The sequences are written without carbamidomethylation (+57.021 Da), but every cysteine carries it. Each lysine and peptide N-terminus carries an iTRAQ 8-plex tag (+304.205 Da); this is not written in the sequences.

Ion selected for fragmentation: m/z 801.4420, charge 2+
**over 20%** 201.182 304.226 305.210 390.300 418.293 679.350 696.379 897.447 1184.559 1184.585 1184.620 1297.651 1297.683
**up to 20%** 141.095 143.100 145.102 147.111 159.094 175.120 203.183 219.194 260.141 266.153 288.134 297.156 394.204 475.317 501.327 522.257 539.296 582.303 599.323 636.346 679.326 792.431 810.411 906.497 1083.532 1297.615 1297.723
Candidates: {"ITWSNPPAQGAR": 0.99}
Chemical formula: C64[13C]7H112N21[15N]O20
Monoisotopic mass: 1600.8628 Da
Mass error: +4.1 ppm
Intensity explained: 56%
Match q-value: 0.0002
Protein match: Aspartate aminotransferase, cytoplasmic (Got1, P13221)
Species: Rattus norvegicus
Residues whose order the peaks leave open: P7-A11
Fragment matches:
  175.12 y1
  599.32 y6
  696.38 y7
  810.41 y8
  897.45 y9
  1083.53 y10
  1184.59 y11
  418.29 b1
  906.50 b5
  582.30 y6-NH3
  679.35 y7-NH3
  501.33 b2-H2O
  390.30 a1
  792.43 parent-H2O++
  260.14 internal TW-CO
  288.13 internal TW
  297.16 internal PAQ
  159.09 W immonium
  305.21 whole tag

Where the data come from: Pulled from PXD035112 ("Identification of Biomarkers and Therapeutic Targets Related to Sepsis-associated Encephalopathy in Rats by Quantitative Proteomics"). The biological material was derived from Rattus norvegicus. Sample details: strain: Sprague-Dawley; material: whole brain tissue; time: 24 h after surgery; mixed groups: cecal ligation and puncture sepsis and sham surgery. Protease: trypsin. Instrument: TripleTOF 5600.